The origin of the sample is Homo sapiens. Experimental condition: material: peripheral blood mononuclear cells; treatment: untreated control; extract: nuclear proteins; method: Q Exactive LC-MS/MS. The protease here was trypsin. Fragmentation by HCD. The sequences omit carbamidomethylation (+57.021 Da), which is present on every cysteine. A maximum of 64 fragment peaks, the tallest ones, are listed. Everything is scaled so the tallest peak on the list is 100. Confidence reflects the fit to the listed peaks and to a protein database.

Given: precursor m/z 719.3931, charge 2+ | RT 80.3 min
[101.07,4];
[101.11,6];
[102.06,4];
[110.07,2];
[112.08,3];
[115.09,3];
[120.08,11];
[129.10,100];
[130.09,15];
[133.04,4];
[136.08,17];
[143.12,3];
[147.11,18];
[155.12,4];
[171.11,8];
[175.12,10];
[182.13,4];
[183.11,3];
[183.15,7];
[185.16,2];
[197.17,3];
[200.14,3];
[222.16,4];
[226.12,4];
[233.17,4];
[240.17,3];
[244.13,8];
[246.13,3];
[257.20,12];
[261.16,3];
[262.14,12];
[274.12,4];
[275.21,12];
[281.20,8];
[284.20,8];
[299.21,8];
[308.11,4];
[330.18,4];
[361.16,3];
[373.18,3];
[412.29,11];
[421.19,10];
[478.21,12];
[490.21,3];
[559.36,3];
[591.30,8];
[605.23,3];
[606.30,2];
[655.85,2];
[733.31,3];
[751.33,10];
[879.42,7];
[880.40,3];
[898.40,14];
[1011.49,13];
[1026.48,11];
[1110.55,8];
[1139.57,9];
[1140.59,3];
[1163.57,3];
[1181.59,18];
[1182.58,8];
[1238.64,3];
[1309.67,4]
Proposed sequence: KAVLFCLSEDKK
Est. probability: 90%
Other contenders: none
PTMs: only the fixed ones
Intensity explained: 55%
Bond coverage: 8 of 11
Neutral mass: 1436.772 Da
Order not fixed by the main ion series: C6-L7, S8-D10
Labelled peaks:
| m/z | ion |
|---|---|
| 101.11 | a1 |
| 102.06 | imm. E |
| 120.08 | imm. F |
| 129.10 | y1-H2O |
| 130.09 | y1-NH3 |
| 133.04 | imm. C(cam) |
| 147.11 | y1 |
| 182.13 | b2-H2O |
| 183.11 | b2-NH3 |
| 200.14 | b2 |
| 257.20 | y2-H2O |
| 275.21 | y2 |
| 281.20 | b3-H2O |
| 284.20 | AVL internal |
| 299.21 | b3 |
| 361.16 | CLS internal |
| 412.29 | b4 |
| 421.19 | LFC internal |
| 559.36 | b5 |
| 606.30 | y5 |
| 879.42 | y7 |
| 1026.48 | y8 |
| 1139.57 | y9 |
| 1163.57 | b10 |
| 1238.64 | y10 |
| 1309.67 | y11 |